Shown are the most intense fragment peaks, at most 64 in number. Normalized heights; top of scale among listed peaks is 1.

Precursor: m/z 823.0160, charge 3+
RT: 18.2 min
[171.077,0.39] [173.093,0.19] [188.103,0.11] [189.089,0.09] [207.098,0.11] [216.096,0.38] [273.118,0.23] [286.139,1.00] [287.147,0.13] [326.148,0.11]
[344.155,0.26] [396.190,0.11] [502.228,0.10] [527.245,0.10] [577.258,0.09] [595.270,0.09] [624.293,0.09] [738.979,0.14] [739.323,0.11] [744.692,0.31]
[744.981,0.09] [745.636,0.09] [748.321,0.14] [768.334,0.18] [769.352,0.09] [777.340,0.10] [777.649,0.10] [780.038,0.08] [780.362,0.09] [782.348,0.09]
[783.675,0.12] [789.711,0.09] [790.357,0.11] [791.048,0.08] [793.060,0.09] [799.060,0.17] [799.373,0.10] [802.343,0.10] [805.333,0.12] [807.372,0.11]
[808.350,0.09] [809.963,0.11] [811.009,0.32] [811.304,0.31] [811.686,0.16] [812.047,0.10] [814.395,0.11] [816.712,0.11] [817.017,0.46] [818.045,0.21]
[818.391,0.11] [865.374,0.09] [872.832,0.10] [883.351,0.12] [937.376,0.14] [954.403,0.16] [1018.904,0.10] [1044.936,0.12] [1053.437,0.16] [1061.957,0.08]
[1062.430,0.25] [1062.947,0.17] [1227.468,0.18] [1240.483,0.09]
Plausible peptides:
- ESKSYKMADEAGSEADHEGTHST (0.90)
PTMs: none
Mass error: +0.8 ppm
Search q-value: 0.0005
Source protein: Fibrinogen alpha chain (FGA, P02671)
Residues: 597-619
Organism: Homo sapiens
Precursor neutral mass: 2466.026 Da
Matched peaks: b3^2+ = 173.09 | a2 = 189.09 | y2 = 207.10 | internal AGS = 216.10 | y3-H2O = 326.15 | y3 = 344.16 | y5 = 502.23 | b5-H2O = 577.26 | b5 = 595.27 | b14-H2O^2+ = 748.32 | y7 = 768.33 | p-H2O^3+ = 817.02 | y17^2+ = 872.83 | y8 = 883.35 | y9 = 954.40 | b20-H2O^2+ = 1053.44 | b20^2+ = 1062.43 | y12 = 1227.47

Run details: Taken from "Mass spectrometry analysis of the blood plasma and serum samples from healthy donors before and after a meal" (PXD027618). Sample origin: Homo sapiens. Experimental condition: material: blood serum; clinical group: healthy; extract: endogenous peptides (below 10 kDa ultrafiltrate, C18 desalted). No protease step here; the peptides were measured undigested. These spectra were measured on Q Exactive HF.